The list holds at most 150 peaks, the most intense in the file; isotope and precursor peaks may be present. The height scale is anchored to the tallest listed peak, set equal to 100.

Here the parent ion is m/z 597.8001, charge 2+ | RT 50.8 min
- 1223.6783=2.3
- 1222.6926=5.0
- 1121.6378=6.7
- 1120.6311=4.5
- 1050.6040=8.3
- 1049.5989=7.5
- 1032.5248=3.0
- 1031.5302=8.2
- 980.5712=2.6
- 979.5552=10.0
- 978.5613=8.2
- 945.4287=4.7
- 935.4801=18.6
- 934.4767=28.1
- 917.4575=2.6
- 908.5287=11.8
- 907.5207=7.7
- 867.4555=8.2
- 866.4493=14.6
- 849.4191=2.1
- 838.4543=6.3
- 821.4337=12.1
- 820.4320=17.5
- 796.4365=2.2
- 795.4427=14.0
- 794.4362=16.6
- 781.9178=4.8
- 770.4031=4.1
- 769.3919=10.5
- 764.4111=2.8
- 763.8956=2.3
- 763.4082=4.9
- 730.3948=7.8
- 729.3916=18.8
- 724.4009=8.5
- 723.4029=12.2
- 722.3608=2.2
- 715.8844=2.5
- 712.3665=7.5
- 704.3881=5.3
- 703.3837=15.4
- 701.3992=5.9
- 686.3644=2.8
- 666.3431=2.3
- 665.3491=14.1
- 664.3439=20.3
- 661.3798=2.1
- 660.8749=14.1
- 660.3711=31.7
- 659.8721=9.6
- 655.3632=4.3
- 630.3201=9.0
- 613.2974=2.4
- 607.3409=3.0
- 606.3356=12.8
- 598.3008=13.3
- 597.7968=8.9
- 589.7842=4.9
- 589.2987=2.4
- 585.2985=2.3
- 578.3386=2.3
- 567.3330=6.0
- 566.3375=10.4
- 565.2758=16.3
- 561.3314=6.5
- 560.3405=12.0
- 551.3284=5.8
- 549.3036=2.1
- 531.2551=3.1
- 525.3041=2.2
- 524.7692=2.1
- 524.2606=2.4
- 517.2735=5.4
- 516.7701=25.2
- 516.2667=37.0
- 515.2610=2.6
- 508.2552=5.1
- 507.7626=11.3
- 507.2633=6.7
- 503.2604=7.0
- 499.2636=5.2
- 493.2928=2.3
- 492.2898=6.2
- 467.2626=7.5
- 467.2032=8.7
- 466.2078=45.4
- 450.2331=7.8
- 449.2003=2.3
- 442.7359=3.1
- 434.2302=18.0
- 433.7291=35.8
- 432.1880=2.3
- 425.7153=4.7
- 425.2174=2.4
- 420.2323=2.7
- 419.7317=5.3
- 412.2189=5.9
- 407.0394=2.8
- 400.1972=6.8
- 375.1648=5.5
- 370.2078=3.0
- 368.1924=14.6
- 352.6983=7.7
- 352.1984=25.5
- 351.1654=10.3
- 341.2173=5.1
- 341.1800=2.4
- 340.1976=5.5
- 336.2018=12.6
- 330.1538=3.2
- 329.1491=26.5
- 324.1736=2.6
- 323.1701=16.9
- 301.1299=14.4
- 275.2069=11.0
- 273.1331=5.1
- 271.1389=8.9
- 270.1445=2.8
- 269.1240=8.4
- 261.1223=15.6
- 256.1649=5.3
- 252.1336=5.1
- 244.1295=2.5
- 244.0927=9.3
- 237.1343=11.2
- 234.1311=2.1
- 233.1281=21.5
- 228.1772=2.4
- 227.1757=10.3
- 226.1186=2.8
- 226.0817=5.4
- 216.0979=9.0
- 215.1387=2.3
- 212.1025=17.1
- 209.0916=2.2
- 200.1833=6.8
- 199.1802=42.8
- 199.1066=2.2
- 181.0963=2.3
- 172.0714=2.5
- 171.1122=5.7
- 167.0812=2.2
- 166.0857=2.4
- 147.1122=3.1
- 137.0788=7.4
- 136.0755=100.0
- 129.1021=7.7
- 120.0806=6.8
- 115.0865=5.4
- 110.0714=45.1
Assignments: 110.0714 = imm H, 120.0806 = imm F, 136.0755 = imm Y, 137.0788 = imm Y+i, 166.0857 = y1, 172.0714 = internal NG, 212.1025 = internal PN, 233.1281 = a2, 234.1311 = a2+i, 237.1343 = internal VH, 256.1649 = internal GVV, 261.1223 = b2, 269.1240 = internal PNG, 271.1389 = internal NGV, 273.1331 = internal HY-28, 301.1299 = internal HY, 329.1491 = y2, 330.1538 = y2+i, 336.2018 = internal VVH, 368.1924 = internal PNGV, 370.2078 = internal NGVV, 375.1648 = b3, 400.1972 = internal VHY, 425.2174 = b8-17^2, 432.1880 = b4, 433.7291 = b8^2, 434.2302 = b8^2+i, 466.2078 = y3, 467.2626 = internal PNGVV, 499.2636 = internal VVHY, 503.2604 = a5, 515.2610 = b9^2, 516.2667 = y9^2, 516.7701 = y9^2+i, 517.2735 = y9^2+2i, 531.2551 = b5, 565.2758 = y4, 597.7968 = precursor^2, 613.2974 = b6-17, 630.3201 = b6, 664.3439 = y5, 665.3491 = y5+i, 701.3992 = a7, 712.3665 = b7-17, 729.3916 = b7, 730.3948 = b7+i, 763.4082 = y6, 764.4111 = y6+i, 820.4320 = y7, 821.4337 = y7+i, 838.4543 = a8, 849.4191 = b8-17, 866.4493 = b8, 867.4555 = b8+i, 917.4575 = y8-17, 934.4767 = y8, 935.4801 = y8+i, 1031.5302 = y9, 1032.5248 = y9+i
Likeliest peptide: YPNGVVVHYF
ID confidence: 0.99
Share of listed intensity explained: 55%
Organism: Homo sapiens
Order not shown by the fragments: none

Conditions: The analysed material came from Homo sapiens. Peptide fragmentation: HCD.